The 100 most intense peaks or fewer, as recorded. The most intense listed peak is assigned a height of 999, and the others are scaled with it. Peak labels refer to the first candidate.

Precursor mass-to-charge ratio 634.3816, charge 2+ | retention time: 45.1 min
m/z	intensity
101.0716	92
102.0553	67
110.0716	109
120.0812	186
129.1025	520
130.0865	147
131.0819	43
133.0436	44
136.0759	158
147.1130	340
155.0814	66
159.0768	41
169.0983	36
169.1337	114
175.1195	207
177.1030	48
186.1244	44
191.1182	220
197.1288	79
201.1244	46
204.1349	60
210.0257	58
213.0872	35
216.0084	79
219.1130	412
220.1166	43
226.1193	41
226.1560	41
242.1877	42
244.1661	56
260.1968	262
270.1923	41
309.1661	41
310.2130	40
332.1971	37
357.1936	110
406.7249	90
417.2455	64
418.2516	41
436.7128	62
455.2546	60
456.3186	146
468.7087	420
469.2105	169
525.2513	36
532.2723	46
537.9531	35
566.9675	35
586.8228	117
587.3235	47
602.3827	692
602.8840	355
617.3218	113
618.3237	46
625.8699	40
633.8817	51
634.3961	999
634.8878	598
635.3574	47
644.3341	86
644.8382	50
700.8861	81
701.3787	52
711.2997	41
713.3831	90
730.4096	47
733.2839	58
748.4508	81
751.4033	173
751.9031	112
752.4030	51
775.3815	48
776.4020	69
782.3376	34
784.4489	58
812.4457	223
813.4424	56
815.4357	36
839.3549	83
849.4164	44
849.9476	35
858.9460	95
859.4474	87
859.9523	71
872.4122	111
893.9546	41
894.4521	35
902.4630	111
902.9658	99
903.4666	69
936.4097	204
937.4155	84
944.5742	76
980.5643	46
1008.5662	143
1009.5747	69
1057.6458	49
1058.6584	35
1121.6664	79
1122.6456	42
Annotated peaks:
m/z 147.11: y1
m/z 260.20: y2
m/z 456.32: y4
m/z 270.19: b2
m/z 713.38: b6
m/z 357.19: b6²⁺
m/z 812.45: b7
m/z 406.72: b7²⁺
m/z 455.25: b8²⁺
m/z 1008.57: b9
m/z 129.10: y1-H2O
m/z 130.09: y1-NH3
m/z 242.19: y2-H2O
m/z 748.45: b7-CH4SO
m/z 944.57: b9-CH4SO
m/z 1057.65: b10-CH4SO
m/z 784.45: a7
m/z 602.38: precursor-CH4SO²⁺
m/z 625.87: precursor-NH3²⁺
m/z 101.07: Q immonium
m/z 602.88: precursor-CH4SO²⁺ isotope
m/z 813.44: b7 isotope
m/z 1009.57: b9 isotope
m/z 1058.66: b10-CH4SO isotope
Ranked matches:
1. RLPQAM(+15.99)VPVLK (confidence 99%)
Theoretical neutral mass: 1266.7482 Da; Bond coverage: 6 of 10; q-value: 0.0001; Source protein: ABC1 atypical kinase-like domain-containing protein (Esi_0018_0015, D7FNF4); Species: Ectocarpus siliculosus; Precursor neutral mass: 1266.749 Da; Order not shown by the fragments: R1-L2, P3-M6
Likely co-fragmented peptide: TGKTTQISSQTIDQKLRDDLER, 4+, precursor 634.09. Ions: b2 159.08, y1 175.12, y3 417.25, y4 532.27, b6 617.32, b7 730.41

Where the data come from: Sample source (organism): Ectocarpus siliculosus. Recorded for this sample: strain: Ec32; material: histones from isolated nuclei; extract: acid-extracted histones, SDS-PAGE gel band, protease digest. Proteolysis: trypsin. Fragment spectra were generated by HCD and measured on Q Exactive HF-X.